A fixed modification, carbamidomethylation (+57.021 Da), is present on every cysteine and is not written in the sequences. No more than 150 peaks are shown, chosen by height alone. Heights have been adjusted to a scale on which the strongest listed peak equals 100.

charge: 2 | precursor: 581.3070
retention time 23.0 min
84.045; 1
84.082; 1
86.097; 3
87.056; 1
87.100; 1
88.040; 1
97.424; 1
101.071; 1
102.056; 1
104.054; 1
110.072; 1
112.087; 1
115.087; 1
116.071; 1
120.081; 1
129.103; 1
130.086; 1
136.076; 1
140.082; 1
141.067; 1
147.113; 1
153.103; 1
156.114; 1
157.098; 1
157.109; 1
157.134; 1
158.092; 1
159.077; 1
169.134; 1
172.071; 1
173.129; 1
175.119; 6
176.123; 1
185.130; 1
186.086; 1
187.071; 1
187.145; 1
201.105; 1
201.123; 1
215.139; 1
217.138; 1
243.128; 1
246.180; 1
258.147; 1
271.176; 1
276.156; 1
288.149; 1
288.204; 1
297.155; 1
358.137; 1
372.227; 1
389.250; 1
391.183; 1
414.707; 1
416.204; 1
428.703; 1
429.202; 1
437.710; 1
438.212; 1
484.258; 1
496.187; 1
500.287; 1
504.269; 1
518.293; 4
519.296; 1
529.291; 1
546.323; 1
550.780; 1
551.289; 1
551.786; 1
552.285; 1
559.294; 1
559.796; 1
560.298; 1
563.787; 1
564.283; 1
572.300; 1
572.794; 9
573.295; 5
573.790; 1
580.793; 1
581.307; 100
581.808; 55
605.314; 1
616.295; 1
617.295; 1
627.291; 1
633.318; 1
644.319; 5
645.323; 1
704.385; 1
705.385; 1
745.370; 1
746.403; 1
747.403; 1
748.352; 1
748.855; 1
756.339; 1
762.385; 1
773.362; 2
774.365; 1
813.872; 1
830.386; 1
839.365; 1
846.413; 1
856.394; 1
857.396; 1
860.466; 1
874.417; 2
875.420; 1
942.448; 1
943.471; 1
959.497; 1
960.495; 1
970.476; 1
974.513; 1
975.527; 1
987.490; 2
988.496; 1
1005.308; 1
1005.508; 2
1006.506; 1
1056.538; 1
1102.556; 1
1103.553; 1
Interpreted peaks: 175.119 = y1; 288.204 = y2; 389.250 = y3; 518.293 = y4; 633.318 = y5; 746.403 = y6; 1005.508 = y8; 288.149 = b2; 416.204 = b3; 529.291 = b4; 644.319 = b5; 773.362 = b6; 874.417 = b7; 437.710 = b7^2; 987.490 = b8; 157.109 = y1-H2O; 158.092 = y1-NH3; 271.176 = y2-NH3; 372.227 = y3-NH3; 500.287 = y4-H2O; 616.295 = y5-NH3; 627.291 = b5-NH3; 756.339 = b6-NH3; 856.394 = b7-H2O; 428.703 = b7-H2O^2; 970.476 = b8-NH3; 745.370 = a6; 846.413 = a7; 959.497 = a8; 572.300 = precursor-H2O^2; 572.794 = precursor-NH3^2; 581.307 = precursor^2; 187.145 = int(TL-CO); 215.139 = int(TL); 84.045 = imm(E-H2O); 86.097 = imm(L/I); 88.040 = imm(D); 101.071 = imm(Q); 102.056 = imm(E); 104.054 = imm(M); 112.087 = imm(R-NH3); 87.100 = imm(L/I) M+1; 176.123 = y1 M+1; 429.202 = b7-H2O^2 M+1; 438.212 = b7^2 M+1; 519.296 = y4 M+1; 573.295 = precursor-NH3^2 M+1; 573.790 = precursor-NH3^2 M+2; 581.808 = precursor^2 M+1; 617.295 = y5-NH3 M+1; 645.323 = b5 M+1; 747.403 = y6 M+1; 774.365 = b6 M+1; 857.396 = b7-H2O M+1; 875.420 = b7 M+1; 960.495 = a8 M+1; 988.496 = b8 M+1; 1006.506 = y8 M+1
Putative IDs:
1) RMQLDETLR: almost certain
Matched intensity: 92% | Bond coverage: 8 of 8 | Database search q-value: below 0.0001 | Protein: ATP-dependent protease ATPase subunit HslU (hslU, Q7MYC1) | Position in protein: 37-45 | Residues whose order the peaks leave open: none

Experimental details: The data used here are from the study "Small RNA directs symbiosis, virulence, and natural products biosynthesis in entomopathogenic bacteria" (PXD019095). Species: Photorhabdus laumondii. Digest: trypsin. Data were collected on Q Exactive.